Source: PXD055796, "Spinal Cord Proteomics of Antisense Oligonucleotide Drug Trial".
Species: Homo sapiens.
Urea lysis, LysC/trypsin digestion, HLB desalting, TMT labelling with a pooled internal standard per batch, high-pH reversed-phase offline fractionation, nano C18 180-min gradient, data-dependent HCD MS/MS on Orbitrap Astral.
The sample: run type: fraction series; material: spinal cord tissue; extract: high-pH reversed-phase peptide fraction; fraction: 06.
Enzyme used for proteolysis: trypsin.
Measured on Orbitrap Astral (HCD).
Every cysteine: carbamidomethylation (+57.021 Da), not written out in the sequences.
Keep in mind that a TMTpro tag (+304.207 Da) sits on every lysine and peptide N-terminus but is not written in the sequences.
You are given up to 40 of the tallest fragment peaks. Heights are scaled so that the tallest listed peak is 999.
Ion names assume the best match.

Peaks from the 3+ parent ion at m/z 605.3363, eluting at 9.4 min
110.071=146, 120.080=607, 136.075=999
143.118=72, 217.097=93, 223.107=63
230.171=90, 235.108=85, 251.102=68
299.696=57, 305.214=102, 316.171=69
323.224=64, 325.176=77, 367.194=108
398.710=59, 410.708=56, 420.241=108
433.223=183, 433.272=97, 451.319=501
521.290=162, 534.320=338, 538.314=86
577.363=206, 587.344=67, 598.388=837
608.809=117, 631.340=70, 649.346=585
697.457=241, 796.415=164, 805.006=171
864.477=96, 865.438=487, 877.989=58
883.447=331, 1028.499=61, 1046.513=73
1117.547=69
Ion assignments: 120.080 [Imm-F], 136.075 [Imm-Y], 217.097 [int(FS-H2O)], 223.107 [int(SY-CO)], 235.108 [int(FS)], 251.102 [int(SY)], 299.696 [y2²⁺], 305.214 [intact tag], 420.241 [b1], 451.319 [y1], 521.290 [b2], 598.388 [y2], 631.340 [b3-H2O], 649.346 [b3], 697.457 [y3], 796.415 [b4], 865.438 [b5-H2O], 883.447 [b5], 1028.499 [b6-H2O], 1046.513 [b6], 1117.547 [b7]
Peptide call: DTQFSYAVFK
Estimated probability: 99%
Alternatives: none
Mods: only the fixed ones
Monoisotopic mass: 1812.9907 Da
Share of listed intensity explained: 73%
Bond coverage: 9 of 9
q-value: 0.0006
Precursor neutral mass: 1812.987 Da
Residues whose order the peaks leave open: none